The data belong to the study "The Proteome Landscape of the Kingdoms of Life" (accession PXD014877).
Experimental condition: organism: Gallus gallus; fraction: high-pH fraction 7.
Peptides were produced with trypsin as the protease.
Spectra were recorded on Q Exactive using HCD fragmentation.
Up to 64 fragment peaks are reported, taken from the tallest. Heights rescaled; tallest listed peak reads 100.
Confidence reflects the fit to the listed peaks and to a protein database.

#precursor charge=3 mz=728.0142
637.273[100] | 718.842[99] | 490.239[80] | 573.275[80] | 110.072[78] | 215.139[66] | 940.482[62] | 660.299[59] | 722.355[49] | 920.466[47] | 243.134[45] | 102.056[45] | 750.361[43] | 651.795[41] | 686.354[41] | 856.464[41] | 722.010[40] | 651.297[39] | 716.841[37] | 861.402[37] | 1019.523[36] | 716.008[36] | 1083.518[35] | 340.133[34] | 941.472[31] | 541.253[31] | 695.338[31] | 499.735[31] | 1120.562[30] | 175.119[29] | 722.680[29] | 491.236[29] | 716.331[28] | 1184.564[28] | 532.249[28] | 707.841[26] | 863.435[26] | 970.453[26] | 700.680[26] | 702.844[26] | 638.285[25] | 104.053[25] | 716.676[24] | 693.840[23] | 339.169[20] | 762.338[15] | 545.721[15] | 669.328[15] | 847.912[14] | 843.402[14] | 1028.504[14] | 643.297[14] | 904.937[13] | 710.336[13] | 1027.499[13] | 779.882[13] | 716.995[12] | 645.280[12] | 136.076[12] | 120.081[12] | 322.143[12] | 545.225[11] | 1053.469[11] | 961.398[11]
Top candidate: ELMNHHVHTYGLIM[Oxidation]GGSNR - 0.99
Modified residues: oxidation on M14; Chemical formula: C92H144N30O28S2; Error: -0.0 ppm; Intensity explained: 61%; Bond coverage: 13 of 18; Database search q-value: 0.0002; Taxon: Gallus gallus; Residues whose order the peaks leave open: E1-L2, G15-N18
Peaks accounted for:
- y1 +R, 175.119
- y5, 490.239
- y6 +M[Oxidation], 637.273
- y7 +I, 750.361
- y8 +L, 863.435
- y9 +G, 920.466
- y10 +Y, 1083.518
- y11 +T, 1184.564
- y15++, 847.912
- y16++ +N, 904.937
- y17++ +M, 970.453
- b2 +EL, 243.134
- b6, 762.338
- b7 +V, 861.402
- b8++ +H, 499.735
- b11++ +TYG, 660.299
- b12++ +L, 716.841
- y6-CH4SO, 573.275
- y7-CH4SO, 686.354
- y9-CH4SO, 856.464
- y10-CH4SO, 1019.523
- b7-H2O, 843.402
- b9-H2O++, 541.253
- b11-H2O++, 651.297
- b11-NH3++, 651.795
- b12-H2O++, 707.841
- a1, 102.056
- a2, 215.139
- p-H2O+++, 722.010
- imm. M, 104.053
- imm. H, 110.072
- imm. Y, 136.076